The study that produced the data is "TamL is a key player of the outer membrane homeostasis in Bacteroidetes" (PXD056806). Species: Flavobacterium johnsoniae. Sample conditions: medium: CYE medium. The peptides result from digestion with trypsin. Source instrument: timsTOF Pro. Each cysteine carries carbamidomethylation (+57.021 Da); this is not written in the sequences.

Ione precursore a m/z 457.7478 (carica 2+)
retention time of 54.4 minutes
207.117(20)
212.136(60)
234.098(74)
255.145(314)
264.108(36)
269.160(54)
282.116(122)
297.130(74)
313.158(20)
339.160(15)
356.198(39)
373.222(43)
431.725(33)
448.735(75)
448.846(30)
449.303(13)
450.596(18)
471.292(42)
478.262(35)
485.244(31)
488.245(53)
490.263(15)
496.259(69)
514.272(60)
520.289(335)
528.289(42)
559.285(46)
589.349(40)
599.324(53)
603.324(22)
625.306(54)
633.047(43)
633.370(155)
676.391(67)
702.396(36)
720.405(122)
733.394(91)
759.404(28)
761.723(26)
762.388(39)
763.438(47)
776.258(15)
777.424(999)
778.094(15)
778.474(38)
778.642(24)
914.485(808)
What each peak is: 255.15 -> y2-NH3 | 264.11 -> b3-H2O | 282.12 -> b3 | 313.16 -> b6-H2O++ | 356.20 -> y3-NH3 | 373.22 -> y3 | 448.74 -> prec-H2O++ | 520.29 -> y4 | 625.31 -> b6-H2O | 633.37 -> y5 | 702.40 -> y6-H2O | 720.41 -> y6 | 759.40 -> y7-H2O | 777.42 -> y7 | 914.49 -> prec
Best match: HGSIFTPR [very strong, 99%]
Precursor mass error: +4.4 ppm
Precursor neutral mass: 913.481 Da